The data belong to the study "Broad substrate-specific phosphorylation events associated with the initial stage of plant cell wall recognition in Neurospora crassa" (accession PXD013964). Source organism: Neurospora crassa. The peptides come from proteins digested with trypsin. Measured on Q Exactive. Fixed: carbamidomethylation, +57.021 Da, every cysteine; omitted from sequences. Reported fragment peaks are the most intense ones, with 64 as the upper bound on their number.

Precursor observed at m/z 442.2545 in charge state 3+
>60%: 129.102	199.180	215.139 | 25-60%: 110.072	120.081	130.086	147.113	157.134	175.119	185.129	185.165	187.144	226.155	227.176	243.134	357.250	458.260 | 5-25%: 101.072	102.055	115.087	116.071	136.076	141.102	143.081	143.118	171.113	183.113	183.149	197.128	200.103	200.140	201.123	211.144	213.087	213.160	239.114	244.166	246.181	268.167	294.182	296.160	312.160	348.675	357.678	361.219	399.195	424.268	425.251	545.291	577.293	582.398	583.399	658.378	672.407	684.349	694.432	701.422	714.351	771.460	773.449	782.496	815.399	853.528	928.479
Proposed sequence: LVAILTHTDSVR
Reliability: 90%
Other candidates: n/a
Theoretical neutral mass: 1323.7510 Da | Mass error: -7.1 ppm | Bond coverage: 7 of 11 | Protein match: Aspartyl-tRNA synthetase (NCU02585, Q7SHN3) | Residues: 659-670 | Species: Neurospora crassa | Residues whose order the peaks leave open: L1-V2, A3-I4, T8-D9, S10-V11
Ions assigned: 185.165 a2, 175.119 y1, 110.072 imm H, 577.293 y5, 815.399 y7, 361.219 y3, 714.351 y6, 213.160 b2, 928.479 y8, 357.678 y6++, 348.675 y6-H2O++, 399.195 y7-H2O++